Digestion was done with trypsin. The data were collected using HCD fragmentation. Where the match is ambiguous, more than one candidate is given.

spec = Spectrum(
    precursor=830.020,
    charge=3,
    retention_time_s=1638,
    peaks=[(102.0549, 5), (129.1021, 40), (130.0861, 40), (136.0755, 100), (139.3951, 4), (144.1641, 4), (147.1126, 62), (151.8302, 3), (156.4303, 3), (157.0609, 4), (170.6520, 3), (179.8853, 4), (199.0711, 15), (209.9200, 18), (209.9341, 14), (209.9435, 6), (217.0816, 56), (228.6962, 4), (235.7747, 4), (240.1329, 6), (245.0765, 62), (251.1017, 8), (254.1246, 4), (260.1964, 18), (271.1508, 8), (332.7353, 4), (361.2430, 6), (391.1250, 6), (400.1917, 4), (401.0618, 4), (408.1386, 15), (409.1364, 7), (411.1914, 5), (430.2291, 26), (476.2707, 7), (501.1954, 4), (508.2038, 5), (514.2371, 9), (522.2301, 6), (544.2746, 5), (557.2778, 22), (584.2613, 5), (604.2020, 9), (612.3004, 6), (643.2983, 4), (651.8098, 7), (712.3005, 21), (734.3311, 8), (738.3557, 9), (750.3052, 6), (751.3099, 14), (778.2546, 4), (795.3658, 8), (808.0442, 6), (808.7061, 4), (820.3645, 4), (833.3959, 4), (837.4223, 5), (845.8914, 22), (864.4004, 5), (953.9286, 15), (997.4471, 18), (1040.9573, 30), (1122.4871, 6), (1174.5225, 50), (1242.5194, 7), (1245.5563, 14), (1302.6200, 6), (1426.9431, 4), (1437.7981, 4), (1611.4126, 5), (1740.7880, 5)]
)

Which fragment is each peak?
- 102.0549: imm. E
- 129.1021: y1-18
- 130.0861: y1-17
- 136.0755: imm. Y
- 147.1126: y1
- 217.0816: a2
- 245.0765: b2
- 251.1017: int(YS)
- 260.1964: y2
- 361.2430: y3
- 408.1386: b3
- 476.2707: y4
- 643.2983: y11-17^2
- 651.8098: y11^2
- 795.3658: y14^2
- 820.3645: y7
- 845.8914: y15^2
- 953.9286: y17^2
- 997.4471: y18^2
- 1040.9573: y19^2
- 1122.4871: y20^2
- 1174.5225: y10
- 1302.6200: y11

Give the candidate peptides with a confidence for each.
DEYSSSETTGEKPEQNDDDTIK (firm, 99%)

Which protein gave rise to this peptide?
Biorientation of chromosomes in cell division protein 1-like 1 (BOD1L1, Q8NFC6), residues 2840 to 2861.

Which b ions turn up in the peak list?
b2 and b3.